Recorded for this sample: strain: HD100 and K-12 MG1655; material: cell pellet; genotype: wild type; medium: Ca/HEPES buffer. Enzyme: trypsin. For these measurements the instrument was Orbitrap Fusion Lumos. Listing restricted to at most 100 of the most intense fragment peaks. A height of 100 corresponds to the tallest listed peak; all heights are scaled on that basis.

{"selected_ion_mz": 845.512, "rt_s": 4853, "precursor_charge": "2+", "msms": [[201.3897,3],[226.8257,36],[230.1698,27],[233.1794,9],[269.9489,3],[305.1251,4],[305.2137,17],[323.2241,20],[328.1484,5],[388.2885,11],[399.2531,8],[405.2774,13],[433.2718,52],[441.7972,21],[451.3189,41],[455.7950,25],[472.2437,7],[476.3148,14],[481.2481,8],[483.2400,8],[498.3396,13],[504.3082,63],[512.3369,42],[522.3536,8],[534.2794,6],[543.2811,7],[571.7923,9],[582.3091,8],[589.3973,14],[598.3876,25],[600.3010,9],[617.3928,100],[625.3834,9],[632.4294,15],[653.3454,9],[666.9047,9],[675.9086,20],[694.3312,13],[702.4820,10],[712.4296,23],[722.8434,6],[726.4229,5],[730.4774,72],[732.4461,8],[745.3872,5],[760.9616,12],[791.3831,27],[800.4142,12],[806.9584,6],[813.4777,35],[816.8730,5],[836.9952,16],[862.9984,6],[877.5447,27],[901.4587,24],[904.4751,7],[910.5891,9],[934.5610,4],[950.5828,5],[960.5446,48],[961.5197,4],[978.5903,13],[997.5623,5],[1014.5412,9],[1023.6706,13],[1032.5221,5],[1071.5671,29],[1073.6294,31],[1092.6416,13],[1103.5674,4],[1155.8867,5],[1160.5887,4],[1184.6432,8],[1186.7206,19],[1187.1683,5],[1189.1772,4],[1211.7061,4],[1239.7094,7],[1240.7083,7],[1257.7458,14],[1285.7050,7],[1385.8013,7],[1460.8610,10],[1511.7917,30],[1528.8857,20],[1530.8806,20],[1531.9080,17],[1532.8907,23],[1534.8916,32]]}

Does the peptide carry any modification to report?
Yes. Modification list: a TMTpro tag on the N-terminus and a TMTpro tag on K9.

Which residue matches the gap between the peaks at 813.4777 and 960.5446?
Measured gap 147.0669 versus residue mass 147.0684: a match to phenylalanine (F).

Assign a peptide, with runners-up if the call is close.
[+304.2071]-QAIIFTNFK[+304.2071], probability 99%

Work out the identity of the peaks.
b3+ at 617.3928; b4+ at 730.4774; b2+ at 504.3082; b1+ at 433.2718; y5+ at 960.5446; y1+ at 451.3189; y4+ at 813.4777; y6+ at 1073.6294; b5+ at 877.5447; y2+ at 598.3876; y3+ at 712.4296; y7+ at 1186.7206; intact tag at 305.2137; precursor-NH3++ at 836.9952; y8+ at 1257.7458; a2+ at 476.3148; a3+ at 589.3973; a1+ at 405.2774; b6+ at 978.5903; b7+ at 1092.6416; a4+ at 702.4820; b8+ isotope at 1240.7083; b8+ at 1239.7094; a8+ at 1211.7061

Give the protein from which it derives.
ATP-dependent RNA helicase (rhlB, Q6MHS8), residues 264 to 272.

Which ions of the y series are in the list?
y1, y2, y3, y4, y5, y6, y7 and y8.

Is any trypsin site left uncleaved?
No missed sites.